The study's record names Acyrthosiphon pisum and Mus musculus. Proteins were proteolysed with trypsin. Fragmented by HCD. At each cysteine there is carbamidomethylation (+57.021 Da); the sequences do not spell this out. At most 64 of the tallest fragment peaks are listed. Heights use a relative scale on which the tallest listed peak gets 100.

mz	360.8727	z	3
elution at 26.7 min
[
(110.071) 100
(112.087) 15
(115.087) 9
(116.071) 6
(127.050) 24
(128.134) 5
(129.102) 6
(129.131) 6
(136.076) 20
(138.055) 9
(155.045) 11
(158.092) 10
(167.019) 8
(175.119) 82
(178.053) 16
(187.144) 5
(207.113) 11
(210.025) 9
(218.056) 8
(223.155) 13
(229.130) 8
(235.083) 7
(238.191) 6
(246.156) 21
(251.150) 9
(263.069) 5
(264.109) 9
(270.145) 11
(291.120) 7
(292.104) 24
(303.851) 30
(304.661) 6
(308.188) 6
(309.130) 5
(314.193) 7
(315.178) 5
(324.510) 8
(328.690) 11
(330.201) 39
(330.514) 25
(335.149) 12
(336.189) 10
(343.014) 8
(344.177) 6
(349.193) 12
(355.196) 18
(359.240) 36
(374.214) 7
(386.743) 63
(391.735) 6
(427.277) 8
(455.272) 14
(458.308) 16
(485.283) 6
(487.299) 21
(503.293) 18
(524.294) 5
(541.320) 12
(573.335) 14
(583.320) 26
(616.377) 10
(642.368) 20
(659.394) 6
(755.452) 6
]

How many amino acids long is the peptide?
Number of residues: 9.

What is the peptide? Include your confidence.
GNHLTNLRR, 0.99

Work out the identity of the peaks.
mz,ion
110.071,imm H
175.119,y1
386.743,y6^2+
330.201,y5^2+
303.851,y7^3+
292.104,b3-NH3
642.368,y5-NH3
355.196,parent-NH3^3+
503.293,y8-H2O^2+
112.087,imm R-NH3
455.272,y7^2+
223.155,HL-CO internal
541.320,y4-NH3
155.045,b2-NH3
158.092,y1-NH3
251.150,HL internal
427.277,y3-NH3
291.120,b3-H2O
314.193,y2-NH3
659.394,y5
485.283,TNLR internal
755.452,y6-NH3
309.130,b3